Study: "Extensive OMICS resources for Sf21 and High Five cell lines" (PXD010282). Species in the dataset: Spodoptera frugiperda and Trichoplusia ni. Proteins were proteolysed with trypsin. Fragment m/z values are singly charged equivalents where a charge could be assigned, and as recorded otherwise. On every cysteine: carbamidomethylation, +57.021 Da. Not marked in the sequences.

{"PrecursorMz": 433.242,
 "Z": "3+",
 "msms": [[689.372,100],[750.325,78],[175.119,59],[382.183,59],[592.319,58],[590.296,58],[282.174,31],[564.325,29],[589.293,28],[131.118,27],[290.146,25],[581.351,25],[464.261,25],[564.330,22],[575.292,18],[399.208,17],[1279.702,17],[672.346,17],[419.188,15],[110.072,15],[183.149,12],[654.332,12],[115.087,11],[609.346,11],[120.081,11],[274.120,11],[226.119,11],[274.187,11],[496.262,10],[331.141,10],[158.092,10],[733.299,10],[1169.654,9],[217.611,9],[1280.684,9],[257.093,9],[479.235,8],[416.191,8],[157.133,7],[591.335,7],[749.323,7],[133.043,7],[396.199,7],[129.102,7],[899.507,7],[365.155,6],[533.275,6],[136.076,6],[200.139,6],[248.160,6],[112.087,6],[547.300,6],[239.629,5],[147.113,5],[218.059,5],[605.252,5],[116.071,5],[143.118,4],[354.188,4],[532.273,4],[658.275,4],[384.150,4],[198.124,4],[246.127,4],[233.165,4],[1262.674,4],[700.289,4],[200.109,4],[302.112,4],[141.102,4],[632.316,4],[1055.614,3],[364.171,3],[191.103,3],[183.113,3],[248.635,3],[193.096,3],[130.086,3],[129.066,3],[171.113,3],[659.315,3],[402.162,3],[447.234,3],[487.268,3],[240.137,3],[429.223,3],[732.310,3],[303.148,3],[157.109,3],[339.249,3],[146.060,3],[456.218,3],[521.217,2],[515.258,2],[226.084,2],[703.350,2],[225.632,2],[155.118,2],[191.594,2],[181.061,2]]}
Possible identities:
  QNRPIPQW[+3.9949]VR (prob. 0.90)
Modifications: oxidation to kynurenine on W8
Theoretical neutral mass: 1296.7051 Da
Intensity explained: 43%
Cleavages seen: 9 of 9
Protein match: Large ribosomal subunit protein eL39 (RpL39, Q962S4)
Protein positions: 19-28
Species: Spodoptera frugiperda
Stretches of unproven order: none
Assignments:
- 112.087: immonium R-NH3
- 157.109: y1-H2O
- 158.092: y1-NH3
- 175.119: y1
- 191.103: b3-H2O++
- 191.594: b3-NH3++
- 200.109: b3++
- 226.084: b2-NH3
- 239.629: b4-H2O++
- 248.635: b4++
- 274.187: y2
- 382.183: b3-NH3
- 399.208: b3
- 416.191: PQW[+3.9949] internal
- 447.234: y3-NH3
- 464.261: y3
- 479.235: b4-NH3
- 496.262: b4
- 515.258: PQW[+3.9949]V internal
- 575.292: y4-NH3
- 581.351: a5
- 591.335: b5-H2O
- 592.319: y4
- 609.346: b5
- 672.346: y5-NH3
- 689.372: y5
- 899.507: y7
- 1055.614: y8
- 1169.654: y9